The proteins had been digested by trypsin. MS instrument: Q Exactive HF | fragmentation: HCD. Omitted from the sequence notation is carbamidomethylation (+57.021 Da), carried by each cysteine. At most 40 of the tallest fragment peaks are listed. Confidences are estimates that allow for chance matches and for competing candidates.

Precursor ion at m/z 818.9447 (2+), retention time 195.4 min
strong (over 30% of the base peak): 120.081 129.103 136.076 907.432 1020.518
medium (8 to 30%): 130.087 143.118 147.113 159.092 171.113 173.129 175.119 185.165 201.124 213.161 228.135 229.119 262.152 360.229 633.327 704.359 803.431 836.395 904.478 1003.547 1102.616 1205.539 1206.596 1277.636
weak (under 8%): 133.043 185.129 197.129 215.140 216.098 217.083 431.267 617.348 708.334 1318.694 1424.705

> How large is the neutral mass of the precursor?
Computed: 1635.875 Da. Method: (m/z − 1.00728) × 2.

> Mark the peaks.
y1+ (175.119), y6+ (708.334), y7+ (836.395), y8+ (907.432), y9+ (1020.518), y10+ (1206.596), y11+ (1277.636), y12+ (1424.705), b2+ (213.161), b3+ (360.229), b4+ (431.267), b5+ (617.348), a2+ (185.165), IA internal (185.129), imm. F (120.081), imm. W (159.092)

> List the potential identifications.
VLFAWIAQETTAMR
P(correct): 99%